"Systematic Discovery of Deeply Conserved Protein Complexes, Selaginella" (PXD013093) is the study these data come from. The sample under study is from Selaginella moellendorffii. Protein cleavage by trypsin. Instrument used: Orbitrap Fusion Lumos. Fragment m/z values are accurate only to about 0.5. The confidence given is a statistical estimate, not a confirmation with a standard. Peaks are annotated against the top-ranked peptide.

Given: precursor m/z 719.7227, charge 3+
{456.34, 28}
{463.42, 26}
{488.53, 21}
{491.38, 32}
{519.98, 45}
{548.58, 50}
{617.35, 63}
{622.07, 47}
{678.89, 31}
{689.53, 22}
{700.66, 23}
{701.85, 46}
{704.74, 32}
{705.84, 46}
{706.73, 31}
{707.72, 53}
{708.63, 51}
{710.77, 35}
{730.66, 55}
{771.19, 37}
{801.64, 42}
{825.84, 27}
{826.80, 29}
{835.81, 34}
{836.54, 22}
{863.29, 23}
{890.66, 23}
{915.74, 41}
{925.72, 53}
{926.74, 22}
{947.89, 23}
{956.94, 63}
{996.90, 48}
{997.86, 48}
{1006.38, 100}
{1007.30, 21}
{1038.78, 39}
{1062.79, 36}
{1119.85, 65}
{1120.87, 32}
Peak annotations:
* 488.53 = y4
* 730.66 = y6 +LE
* 801.64 = y7 +A
* 915.74 = y8 +N
* 1062.79 = y9 +F
* 1119.85 = y10 +G
* 925.72 = b7
* 463.42 = b7^2
* 1038.78 = b8 +I
* 519.98 = b8^2
* 548.58 = b9^2 +G
* 622.07 = b10^2 +F
* 771.19 = b13^2 +NAL
* 835.81 = b14^2 +E
* 956.94 = b16^2 +EI
* 1006.38 = b17^2 +V
* 947.89 = b16-18^2
* 826.80 = b14-18^2 or b6
* 926.74 = b7 isotope
* 1120.87 = y10 isotope
Top hit: WAQHW[Trp->Kynurenin]IVIGFNALEEIVK
Match probability: 45%
Other candidates: W[Trp->Kynurenin]AQHWIVIGFNALEEIVK (40%)
Precursor neutral mass: 2156.146 Da